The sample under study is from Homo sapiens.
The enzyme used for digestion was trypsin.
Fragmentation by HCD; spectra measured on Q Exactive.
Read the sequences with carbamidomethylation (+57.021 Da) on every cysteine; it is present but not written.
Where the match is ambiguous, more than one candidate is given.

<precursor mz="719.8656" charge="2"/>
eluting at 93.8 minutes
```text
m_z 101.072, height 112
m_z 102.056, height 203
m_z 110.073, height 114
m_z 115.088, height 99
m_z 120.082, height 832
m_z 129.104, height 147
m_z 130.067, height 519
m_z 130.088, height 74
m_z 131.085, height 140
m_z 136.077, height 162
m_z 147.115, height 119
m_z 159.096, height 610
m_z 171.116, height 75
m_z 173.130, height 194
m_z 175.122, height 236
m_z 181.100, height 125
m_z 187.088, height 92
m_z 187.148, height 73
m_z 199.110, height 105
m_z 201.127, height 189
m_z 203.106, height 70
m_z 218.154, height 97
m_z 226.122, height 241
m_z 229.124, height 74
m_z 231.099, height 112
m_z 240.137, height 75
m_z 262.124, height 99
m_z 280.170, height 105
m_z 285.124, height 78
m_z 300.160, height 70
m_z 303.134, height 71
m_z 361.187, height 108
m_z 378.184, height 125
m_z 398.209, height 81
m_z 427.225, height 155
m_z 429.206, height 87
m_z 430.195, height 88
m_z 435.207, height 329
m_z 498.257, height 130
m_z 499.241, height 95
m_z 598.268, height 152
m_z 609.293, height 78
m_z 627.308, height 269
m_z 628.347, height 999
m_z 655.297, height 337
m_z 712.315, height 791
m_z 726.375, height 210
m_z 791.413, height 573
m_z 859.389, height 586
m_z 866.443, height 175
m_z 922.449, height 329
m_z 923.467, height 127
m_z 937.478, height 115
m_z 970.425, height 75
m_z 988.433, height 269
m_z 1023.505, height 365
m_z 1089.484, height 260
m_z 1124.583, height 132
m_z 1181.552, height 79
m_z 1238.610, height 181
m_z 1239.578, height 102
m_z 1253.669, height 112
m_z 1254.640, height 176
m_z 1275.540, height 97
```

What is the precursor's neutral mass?
1437.717 Da; that is (m/z − 1.00728) times 2.

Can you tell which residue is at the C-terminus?
Arginine, R.

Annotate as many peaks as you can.
175.12 (y1 +R); 361.19 (y3 +AD); 628.35 (y6 +PGI); 791.41 (y7 +Y); 922.45 (y8 +M); 1023.51 (y9 +T); 1181.55 (y11 +GT); 1238.61 (y12 +G); 201.13 (b2 +LS); 240.14 (b3-H2O); 398.21 (b5-H2O); 173.13 (a2); 300.16 (int IAD); 303.13 (int SGGT); 136.08 (immonium Y)

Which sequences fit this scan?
{"LSGGTTMYPGIADR": "very strong, 99%"}

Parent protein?
Actin, cytoplasmic 2 (ACTG1, P63261), residues 299 to 312; the same sequence is also encoded elsewhere (other genes: 4).